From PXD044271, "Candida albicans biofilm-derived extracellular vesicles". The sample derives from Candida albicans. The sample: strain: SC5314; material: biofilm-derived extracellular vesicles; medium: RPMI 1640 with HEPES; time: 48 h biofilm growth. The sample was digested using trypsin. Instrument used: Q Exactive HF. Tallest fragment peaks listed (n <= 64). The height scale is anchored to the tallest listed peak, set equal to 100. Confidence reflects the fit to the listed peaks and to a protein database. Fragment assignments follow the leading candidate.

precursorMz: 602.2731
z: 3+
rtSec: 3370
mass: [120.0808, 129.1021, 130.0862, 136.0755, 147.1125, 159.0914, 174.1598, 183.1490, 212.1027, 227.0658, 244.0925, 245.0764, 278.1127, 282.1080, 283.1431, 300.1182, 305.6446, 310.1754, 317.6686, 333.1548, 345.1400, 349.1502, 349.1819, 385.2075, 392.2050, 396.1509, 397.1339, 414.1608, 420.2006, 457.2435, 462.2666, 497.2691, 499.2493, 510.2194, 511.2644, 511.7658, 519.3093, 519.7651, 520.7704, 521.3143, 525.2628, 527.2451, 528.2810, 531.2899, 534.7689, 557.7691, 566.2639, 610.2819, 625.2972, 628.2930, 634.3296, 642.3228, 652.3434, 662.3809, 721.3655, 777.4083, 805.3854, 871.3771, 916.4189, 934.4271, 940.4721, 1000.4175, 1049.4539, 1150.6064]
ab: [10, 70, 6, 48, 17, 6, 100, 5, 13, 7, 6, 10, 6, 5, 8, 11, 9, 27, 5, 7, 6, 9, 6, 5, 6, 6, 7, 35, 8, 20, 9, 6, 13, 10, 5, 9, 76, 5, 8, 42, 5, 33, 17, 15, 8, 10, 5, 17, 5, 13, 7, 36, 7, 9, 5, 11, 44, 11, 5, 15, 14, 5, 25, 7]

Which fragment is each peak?
147.1125,y1 +K
310.1754,y2 +Y
457.2435,y3 +F
528.2810,y4 +A
642.3228,y5 +N
805.3854,y6 +Y
934.4271,y7 +E
1049.4539,y8 +D
212.1027,b2 +NP
414.1608,b4 +SD
527.2451,b5 +I
628.2930,b6 +T
871.3771,b8 +QD
1000.4175,b9 +E
129.1021,y1-H2O
130.0862,y1-NH3
625.2972,y5-NH3
916.4189,y7-H2O
282.1080,b3-NH3
396.1509,b4-H2O
397.1339,b4-NH3
510.2194,b5-NH3
610.2819,b6-H2O
499.2493,a5
227.0658,internal DE-H2O
244.0925,internal QD
245.0764,internal DE
278.1127,internal YN
300.1182,internal PSD
333.1548,internal NAF
345.1400,internal TQD
349.1502,internal YNA
120.0808,F immonium
136.0755,Y immonium

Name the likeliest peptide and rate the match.
NPSDITQDEYNAFYK
Reliability: 99%
Runners-up: none close

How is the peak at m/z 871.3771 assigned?
That peak, m/z 871.3771, is b8: the first 8 residues (NPSDITQD), charge 1+.

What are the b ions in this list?
b2, b4, b5, b6, b8 and b9.

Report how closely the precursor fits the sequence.
By calculation the m/z is 602.2723, which means an error of +1.3 ppm.

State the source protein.
Heat shock protein 90 homolog (HSP90, P46598), residues 277 to 291.